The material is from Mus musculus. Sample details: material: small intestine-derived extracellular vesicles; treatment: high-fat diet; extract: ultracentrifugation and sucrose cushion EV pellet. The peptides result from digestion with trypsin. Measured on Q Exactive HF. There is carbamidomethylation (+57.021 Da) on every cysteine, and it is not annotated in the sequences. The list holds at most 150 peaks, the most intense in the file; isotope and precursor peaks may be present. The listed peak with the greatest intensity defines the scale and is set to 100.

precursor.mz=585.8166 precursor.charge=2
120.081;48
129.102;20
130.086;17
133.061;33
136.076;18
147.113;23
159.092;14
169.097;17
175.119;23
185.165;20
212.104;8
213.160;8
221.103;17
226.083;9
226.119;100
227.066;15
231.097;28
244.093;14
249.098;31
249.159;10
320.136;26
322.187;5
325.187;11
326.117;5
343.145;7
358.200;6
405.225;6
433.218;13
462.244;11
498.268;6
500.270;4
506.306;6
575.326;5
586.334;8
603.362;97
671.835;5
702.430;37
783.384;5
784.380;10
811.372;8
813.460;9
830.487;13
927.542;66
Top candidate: DQPQVPAIFR
Est. probability: 0.99
Formula: C53H83N15O15
Explained intensity: 56%
Backbone bonds with an ion: 7 of 9
Protein: Arylamine N-acetyltransferase 2 (Nat2, P50295)
Taxon: Mus musculus
Observed mass: 1169.619 Da
Stretches of unproven order: D1-Q2, A7-I8
Matched peaks: 175.119 is y1 | 322.187 is y2 | 506.306 is y4 | 603.362 is y5 | 702.430 is y6 | 830.487 is y7 | 927.542 is y8 | 244.093 is b2 | 813.460 is y7-NH3 | 226.083 is b2-H2O | 227.066 is b2-NH3 | 169.097 is internal-PA | 226.119 is internal-QP | 325.187 is internal-PQV | 120.081 is immonium F